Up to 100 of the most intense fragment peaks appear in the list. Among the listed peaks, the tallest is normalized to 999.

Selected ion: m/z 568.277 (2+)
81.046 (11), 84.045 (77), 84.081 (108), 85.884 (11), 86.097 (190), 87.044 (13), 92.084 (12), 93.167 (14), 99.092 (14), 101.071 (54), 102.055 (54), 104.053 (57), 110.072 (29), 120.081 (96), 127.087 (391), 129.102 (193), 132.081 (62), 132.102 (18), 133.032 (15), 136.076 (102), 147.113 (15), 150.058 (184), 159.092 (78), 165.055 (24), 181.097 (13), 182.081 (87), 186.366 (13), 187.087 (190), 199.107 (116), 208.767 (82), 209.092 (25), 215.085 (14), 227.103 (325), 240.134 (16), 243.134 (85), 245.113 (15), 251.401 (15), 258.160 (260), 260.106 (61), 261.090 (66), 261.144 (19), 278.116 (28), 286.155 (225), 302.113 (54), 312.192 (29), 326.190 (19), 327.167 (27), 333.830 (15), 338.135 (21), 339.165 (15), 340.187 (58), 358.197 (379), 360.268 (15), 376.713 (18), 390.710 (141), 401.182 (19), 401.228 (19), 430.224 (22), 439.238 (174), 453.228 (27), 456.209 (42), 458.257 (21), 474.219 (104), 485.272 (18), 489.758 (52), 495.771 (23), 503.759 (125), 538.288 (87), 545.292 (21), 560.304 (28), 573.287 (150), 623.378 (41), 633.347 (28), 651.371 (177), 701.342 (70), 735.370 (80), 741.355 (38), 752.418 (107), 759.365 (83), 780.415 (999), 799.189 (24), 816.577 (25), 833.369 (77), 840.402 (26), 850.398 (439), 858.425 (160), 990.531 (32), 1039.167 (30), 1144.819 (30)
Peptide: VWDTKEVQM
Match probability: 0.99
Modifications: none; Formula: C50H78N12O16S; Calculated monoisotopic mass: 1134.5379 Da; Backbone bonds with an ion: 5 of 8; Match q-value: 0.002; From protein: WD repeat-containing protein 11 (WDR11, Q9BZH6); Neutral mass: 1134.539 Da
Fragment assignments:
ion	m/z
immonium E-H2O	84.045
immonium K-NH3	84.081
immonium Q	101.071
immonium E	102.055
immonium M	104.053
y1	150.058
immonium W	159.092
a2	258.160
y2-H2O	260.106
y2-NH3	261.090
y2	278.116
b2	286.155
b3	401.182
DTKE internal	474.219
KEVQ internal	485.272
y6	735.370
b6-H2O	741.355
b6	759.365
y7-NH3	833.369
y7	850.398

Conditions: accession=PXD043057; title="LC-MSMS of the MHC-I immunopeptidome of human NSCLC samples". This one is from Homo sapiens. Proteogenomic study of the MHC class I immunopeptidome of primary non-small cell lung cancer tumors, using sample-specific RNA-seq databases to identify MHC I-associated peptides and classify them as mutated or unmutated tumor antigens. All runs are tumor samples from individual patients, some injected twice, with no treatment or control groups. Sample details: material: lung tumor tissue; clinical group: non-small cell lung carcinoma; extract: MHC class I immunoprecipitation (W6/32), eluted peptides. Which protease was used? None; the peptides were measured undigested. MS used: orbitrap.